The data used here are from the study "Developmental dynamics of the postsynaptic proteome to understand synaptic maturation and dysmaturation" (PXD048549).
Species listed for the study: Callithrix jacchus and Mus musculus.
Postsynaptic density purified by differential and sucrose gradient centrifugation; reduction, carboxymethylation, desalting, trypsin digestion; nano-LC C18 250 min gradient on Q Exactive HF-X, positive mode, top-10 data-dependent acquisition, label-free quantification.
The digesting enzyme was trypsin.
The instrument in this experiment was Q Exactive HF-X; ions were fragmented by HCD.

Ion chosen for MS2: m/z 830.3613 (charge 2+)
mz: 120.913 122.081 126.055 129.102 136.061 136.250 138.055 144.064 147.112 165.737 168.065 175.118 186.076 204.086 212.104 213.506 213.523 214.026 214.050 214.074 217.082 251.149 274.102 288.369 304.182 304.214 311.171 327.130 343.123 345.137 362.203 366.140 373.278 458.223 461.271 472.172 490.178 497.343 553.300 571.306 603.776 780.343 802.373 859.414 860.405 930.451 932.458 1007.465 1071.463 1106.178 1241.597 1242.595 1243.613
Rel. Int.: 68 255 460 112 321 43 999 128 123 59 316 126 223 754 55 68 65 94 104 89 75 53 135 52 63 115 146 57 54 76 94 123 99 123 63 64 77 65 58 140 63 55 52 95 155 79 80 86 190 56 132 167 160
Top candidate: SGESEVYQM[Oxidation]GDVSQK (good, 90%)
Modifications: oxidation on M9
Calculated mass: 1658.7094 Da
Bonds covered: 7 of 14
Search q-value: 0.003
Taxon: Callithrix jacchus
Order not fixed by the main ion series: S1-E3, S4-E5, Y7-Q8, M9-D11, S13-Q14
Matched peaks:
ion	m/z
y(1)	147.11
y(3)	362.20
y(4)	461.27
y(7)	780.34
y(9)	1071.46
b(3)	274.10
b(5)	490.18
y(1)-H2O	129.10
b(4)-H2O	343.12
b(5)-H2O	472.17